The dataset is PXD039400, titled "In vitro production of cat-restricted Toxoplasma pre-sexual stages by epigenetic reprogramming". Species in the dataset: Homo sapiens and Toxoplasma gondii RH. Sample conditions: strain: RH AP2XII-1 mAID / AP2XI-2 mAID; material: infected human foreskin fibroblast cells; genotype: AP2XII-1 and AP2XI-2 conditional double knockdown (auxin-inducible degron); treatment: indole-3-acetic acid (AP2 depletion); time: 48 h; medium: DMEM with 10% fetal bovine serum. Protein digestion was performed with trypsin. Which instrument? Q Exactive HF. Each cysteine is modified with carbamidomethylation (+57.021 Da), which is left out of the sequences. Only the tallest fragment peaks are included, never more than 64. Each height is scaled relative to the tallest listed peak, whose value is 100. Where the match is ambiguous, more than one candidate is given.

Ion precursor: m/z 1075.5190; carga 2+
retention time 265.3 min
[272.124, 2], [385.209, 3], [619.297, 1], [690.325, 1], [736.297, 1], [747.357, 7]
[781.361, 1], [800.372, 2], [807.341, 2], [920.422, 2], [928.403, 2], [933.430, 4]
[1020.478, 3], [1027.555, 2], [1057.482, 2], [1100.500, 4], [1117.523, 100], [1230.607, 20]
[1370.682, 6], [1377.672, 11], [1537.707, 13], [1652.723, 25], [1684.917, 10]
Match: AAELIDCFLPSWGACQVGR
Match probability: 0.99
Molecular formula: C94H144N26O28S2
Monoisotopic mass: 2149.0085 Da
Species: Toxoplasma gondii
Order not fixed by the main ion series: A1-E3, G13-A14, C15-R19
Peak identities: 272.124 is b3 | 385.209 is b4 | 619.297 is y5 | 747.357 is y7 | 920.422 is b8 | 933.430 is y8 | 1020.478 is y9 | 1100.500 is y10-NH3 | 1117.523 is y10 | 1230.607 is y11 | 1377.672 is y12 | 1537.707 is y13 | 1652.723 is y14